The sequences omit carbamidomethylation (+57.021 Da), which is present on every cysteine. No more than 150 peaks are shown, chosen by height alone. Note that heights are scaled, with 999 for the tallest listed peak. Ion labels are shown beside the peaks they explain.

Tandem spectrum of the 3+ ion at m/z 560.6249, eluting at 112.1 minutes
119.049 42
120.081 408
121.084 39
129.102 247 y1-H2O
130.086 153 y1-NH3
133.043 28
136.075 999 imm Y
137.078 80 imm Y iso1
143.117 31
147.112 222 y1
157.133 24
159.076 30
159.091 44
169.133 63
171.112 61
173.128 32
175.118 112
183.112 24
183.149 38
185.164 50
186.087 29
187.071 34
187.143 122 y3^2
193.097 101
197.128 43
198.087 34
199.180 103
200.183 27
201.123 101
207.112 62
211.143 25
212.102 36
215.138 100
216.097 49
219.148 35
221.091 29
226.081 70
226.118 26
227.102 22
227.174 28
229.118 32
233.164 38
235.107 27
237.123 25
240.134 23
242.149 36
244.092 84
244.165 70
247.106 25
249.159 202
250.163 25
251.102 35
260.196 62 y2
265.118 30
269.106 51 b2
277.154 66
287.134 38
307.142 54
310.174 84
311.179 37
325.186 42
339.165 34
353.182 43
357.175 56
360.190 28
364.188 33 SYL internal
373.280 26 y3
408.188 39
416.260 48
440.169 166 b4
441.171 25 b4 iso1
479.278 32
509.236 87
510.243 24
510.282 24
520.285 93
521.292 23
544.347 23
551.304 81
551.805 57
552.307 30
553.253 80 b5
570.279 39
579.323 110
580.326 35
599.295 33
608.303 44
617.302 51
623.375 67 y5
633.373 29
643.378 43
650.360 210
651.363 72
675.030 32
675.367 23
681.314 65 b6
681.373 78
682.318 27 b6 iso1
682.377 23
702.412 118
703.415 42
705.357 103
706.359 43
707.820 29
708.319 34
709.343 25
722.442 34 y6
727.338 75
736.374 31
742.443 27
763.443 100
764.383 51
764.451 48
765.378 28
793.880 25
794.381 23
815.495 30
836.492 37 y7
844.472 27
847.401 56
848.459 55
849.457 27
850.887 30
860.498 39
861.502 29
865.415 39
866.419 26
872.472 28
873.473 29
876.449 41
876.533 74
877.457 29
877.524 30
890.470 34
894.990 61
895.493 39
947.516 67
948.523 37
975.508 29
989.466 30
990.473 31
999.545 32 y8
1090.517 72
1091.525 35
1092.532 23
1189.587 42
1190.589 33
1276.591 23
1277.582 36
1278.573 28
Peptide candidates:
1) HMGNLQYNVSYLLK [0.99]
Precursor mass error: +1.6 ppm | Backbone bonds with an ion: 10 of 13 | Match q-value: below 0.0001 | Source protein: Filamin B (FLNB, A0A671XTP3) | Neutral mass: 1678.853 Da | Residues whose order the peaks leave open: H1-M2, G3-N4, S10-Y11

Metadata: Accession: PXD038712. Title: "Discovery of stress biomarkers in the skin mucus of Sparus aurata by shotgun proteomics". The sample under study is from Sparus aurata. Sample conditions: material: skin mucus; treatment: hypoxia. The digestion used trypsin. Data acquired on Q Exactive.